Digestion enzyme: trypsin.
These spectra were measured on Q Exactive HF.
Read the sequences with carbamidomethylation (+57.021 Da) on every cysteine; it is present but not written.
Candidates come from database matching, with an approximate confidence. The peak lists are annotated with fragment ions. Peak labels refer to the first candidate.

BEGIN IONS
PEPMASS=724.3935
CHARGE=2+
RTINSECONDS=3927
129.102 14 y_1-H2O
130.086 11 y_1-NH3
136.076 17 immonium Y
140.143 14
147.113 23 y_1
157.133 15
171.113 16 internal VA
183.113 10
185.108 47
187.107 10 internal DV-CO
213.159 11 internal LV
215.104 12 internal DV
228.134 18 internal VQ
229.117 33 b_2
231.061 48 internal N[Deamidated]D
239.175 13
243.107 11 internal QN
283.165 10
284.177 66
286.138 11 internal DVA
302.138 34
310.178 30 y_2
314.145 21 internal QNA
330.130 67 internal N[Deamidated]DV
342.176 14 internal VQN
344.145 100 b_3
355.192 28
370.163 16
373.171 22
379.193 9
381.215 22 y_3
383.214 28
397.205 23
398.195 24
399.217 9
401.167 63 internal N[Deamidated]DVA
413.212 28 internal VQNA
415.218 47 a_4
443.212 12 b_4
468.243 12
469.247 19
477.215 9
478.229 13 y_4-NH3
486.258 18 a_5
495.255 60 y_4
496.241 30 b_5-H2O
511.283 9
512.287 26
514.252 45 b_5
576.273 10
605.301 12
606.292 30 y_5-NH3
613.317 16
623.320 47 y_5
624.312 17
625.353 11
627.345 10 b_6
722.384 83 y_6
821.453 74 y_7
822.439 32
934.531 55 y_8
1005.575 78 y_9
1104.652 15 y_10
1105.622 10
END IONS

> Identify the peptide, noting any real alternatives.
LN[Deamidated]DVALVVQNAYK
Chance of being right: 98%

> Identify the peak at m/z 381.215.
At m/z 381.215 the ion is y_3, which denotes the last 3 residues (AYK), charge 1+.

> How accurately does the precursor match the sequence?
The calculated value is m/z 724.3932, and the resulting error is +0.4 ppm.